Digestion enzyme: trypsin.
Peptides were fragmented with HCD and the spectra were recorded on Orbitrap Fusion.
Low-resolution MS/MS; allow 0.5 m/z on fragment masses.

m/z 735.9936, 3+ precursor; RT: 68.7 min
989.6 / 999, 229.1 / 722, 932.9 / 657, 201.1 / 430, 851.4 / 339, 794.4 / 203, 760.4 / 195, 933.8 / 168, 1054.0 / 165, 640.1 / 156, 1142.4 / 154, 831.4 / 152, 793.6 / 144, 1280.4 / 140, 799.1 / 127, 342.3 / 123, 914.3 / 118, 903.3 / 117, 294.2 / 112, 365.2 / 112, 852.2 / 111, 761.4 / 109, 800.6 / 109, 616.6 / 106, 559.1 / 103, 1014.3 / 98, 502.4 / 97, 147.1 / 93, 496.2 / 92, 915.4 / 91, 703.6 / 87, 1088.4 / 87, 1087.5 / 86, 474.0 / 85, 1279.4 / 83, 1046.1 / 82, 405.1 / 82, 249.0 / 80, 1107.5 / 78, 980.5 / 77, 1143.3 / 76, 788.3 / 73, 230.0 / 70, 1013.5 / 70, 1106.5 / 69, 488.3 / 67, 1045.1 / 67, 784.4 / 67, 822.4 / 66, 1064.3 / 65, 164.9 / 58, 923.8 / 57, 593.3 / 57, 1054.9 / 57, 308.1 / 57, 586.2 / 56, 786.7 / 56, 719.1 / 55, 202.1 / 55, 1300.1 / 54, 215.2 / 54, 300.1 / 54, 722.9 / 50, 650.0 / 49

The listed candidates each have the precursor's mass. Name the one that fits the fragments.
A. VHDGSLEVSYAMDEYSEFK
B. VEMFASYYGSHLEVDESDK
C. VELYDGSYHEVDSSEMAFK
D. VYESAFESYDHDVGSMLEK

Candidate C. Looking at matched b and y ions, we get 7 for A, 6 for B, 19 for C and 3 for D.

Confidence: near certain, 99%
Labelled peaks: {"y1": 147.1, "a2": 201.1, "b2": 229.1, "y2": 294.2, "b3": 342.3, "y3": 365.2, "y4": 496.2, "y11²⁺": 640.1, "y14²⁺": 793.6, "y7": 799.1, "y15²⁺": 851.4, "y8": 914.3, "y16-H2O²⁺": 923.8, "y16²⁺": 932.9, "y17-H2O²⁺": 980.5, "y17²⁺": 989.6, "y9": 1013.5, "y18-H2O²⁺": 1045.1, "y18²⁺": 1054.0, "b9": 1064.3, "y10": 1142.4, "y10 isotope": 1143.3, "y11": 1279.4}